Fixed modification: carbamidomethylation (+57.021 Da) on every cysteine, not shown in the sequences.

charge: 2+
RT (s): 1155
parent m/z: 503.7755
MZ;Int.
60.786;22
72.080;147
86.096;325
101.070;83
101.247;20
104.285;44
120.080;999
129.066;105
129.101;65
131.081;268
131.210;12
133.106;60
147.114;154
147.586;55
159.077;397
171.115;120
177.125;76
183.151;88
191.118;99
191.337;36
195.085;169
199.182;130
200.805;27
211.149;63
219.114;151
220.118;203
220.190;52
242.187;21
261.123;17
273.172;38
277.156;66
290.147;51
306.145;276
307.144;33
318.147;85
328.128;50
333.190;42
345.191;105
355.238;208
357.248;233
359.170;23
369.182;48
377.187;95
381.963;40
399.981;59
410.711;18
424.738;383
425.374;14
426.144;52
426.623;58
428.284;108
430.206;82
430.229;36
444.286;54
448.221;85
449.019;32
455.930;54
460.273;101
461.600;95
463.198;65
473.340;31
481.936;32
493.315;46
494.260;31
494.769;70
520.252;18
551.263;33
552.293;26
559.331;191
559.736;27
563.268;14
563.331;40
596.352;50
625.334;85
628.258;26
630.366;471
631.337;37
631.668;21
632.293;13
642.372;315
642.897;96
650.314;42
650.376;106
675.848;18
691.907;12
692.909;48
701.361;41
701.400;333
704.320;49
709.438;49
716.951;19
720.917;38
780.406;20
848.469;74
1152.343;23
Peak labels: 147.11 y_1; 357.25 y_3; 428.28 y_4; 559.33 y_5; 630.37 y_6; 701.40 y_7; 848.47 y_8; 424.74 y_8²⁺; 159.08 b_2; 306.15 b_3; 377.19 b_4; 448.22 b_5; 129.10 y_1-H2O; 242.19 y_2-H2O; 359.17 b_4-H2O; 430.21 b_5-H2O; 632.29 b_7-H2O; 131.08 a_2; 494.77 p-H2O²⁺; 191.12 int AF-CO; 219.11 int AF; 86.10 imm(L/I); 120.08 imm(F)
Top candidate: SAFAAMAPIK - confident, 99%
Theoretical neutral mass: 1005.5317 Da | Precursor error: +4.7 ppm | Share of listed intensity explained: 53% | Neutral mass: 1005.536 Da | Order taken from the database: S1-A2, P8-I9

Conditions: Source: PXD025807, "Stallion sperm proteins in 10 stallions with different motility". Species sampled: Equus caballus. Conditions of this sample: material: spermatozoa; method: reversed-phase UHPLC, positive ESI, Q-TOF, auto MS/MS, label-free. The digestion used trypsin. Dissociation method: CID.